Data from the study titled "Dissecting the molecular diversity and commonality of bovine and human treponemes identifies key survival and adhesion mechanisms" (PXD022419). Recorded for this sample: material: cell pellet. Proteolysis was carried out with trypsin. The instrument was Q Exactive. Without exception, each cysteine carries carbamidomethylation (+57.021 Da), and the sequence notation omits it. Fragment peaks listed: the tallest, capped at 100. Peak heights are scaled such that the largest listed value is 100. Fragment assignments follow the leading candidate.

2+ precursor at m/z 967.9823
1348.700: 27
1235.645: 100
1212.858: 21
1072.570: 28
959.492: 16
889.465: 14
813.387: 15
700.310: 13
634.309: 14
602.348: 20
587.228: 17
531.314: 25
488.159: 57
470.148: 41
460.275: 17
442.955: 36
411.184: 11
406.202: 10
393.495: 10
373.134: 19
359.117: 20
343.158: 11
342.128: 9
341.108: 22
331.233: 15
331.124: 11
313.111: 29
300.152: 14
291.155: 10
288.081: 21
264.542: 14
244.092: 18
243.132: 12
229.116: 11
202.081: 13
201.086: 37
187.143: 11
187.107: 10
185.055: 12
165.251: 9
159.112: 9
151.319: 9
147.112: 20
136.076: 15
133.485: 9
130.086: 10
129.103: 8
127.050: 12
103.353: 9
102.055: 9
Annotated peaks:
147.11 → y1
331.23 → y3
460.28 → y4
531.31 → y5
602.35 → y6
959.49 → y9
1235.65 → y11
288.08 → b3
359.12 → b4
488.16 → b5
587.23 → b6
700.31 → b7
129.10 → y1-H2O
130.09 → y1-NH3
341.11 → b4-H2O
470.15 → b5-H2O
331.12 → a4
201.09 → internal-AE
229.12 → internal-EV
243.13 → internal-LE
244.09 → internal-N(+0.98)GA
300.15 → internal-AEV
343.16 → internal-AAEA
373.13 → internal-N(+0.98)GAE
102.06 → imm. E
136.08 → imm. Y
Putative peptide: DN(+0.98)GAEVLYLEDLAAEAIK 98%
Modified residues: deamidation on N2 | Molecular formula: C85H135N19O32 | Precursor mass error: -1.0 ppm | Intensity explained: 62% | Bonds covered: 11 of 17 | Neutral mass: 1933.950 Da | Order not shown by the fragments: D1-G3, Y8-L9, E10-L12, A16-I17